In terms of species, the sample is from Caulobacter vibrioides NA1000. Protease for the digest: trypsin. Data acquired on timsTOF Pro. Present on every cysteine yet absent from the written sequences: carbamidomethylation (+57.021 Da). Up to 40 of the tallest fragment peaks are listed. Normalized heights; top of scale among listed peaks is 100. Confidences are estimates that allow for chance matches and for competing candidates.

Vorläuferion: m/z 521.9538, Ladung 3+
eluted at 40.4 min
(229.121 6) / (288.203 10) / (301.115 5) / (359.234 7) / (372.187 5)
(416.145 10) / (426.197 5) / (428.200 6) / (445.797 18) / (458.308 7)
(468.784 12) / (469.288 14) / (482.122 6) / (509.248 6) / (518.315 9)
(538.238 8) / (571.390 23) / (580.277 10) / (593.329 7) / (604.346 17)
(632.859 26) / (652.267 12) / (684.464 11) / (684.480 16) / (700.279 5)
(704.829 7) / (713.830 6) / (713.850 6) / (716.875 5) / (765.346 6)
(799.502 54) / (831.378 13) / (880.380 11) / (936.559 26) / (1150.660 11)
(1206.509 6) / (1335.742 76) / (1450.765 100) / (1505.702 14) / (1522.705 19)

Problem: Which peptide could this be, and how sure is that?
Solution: LDAGGDVHDLLVAIR
How sure: 99%

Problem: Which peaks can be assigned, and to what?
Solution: 229.12 b2, 288.20 y2, 301.12 internal DAGG, 359.23 y3, 458.31 y4, 468.78 y8^2+, 469.29 y8^2+ 13C, 518.32 y9^2+, 571.39 y5, 604.35 y11^2+, 632.86 y12^2+, 684.48 y6, 716.88 y14-18^2+, 765.35 b8, 799.50 y7, 880.38 b9, 936.56 y8, 1150.66 y10, 1335.74 y13, 1450.77 y14

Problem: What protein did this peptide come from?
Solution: DUF2939 domain-containing protein (CCNA_00039, A0A0H3C4C3), residues 27 to 41.

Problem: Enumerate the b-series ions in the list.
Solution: b2, b8 and b9.

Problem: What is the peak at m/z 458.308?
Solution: Peak at m/z 458.308, assigned y4: the last 4 residues (VAIR), charge 1+.

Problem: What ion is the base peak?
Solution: The annotation at m/z 1450.765 is y14, which stands for the last 14 residues (DAGGDVHDLLVAIR), charge 1+.